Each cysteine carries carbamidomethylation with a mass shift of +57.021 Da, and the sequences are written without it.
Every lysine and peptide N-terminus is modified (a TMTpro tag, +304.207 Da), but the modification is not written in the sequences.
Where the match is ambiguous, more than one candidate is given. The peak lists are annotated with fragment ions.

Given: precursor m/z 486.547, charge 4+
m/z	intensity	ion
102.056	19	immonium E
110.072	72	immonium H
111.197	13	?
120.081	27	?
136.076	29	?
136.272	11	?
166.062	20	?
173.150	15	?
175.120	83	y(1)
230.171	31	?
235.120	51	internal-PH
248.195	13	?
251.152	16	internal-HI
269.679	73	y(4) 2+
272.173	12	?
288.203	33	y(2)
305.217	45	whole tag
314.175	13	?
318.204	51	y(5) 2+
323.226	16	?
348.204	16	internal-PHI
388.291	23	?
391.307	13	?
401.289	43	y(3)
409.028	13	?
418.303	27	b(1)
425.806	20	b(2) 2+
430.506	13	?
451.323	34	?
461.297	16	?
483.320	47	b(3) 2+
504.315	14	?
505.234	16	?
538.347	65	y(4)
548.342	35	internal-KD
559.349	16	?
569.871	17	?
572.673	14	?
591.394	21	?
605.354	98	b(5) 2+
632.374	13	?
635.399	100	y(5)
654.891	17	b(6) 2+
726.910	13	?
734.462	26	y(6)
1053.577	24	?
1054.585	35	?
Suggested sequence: IKDEDVPHILR, 0.99
Modifications: only the fixed ones | Intensity explained: 65% | Bonds covered: 9 of 10 | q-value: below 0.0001 | Protein: Adenomatous polyposis coli protein 2 (Apc2, Q9Z1K7) | Residues: 2119-2129 | Protein's organism: Mus musculus

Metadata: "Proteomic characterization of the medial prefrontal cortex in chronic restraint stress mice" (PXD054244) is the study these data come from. organism=Mus musculus. Experimental condition: material: medial prefrontal cortex. Digested with trypsin. Spectra from Orbitrap Fusion Lumos.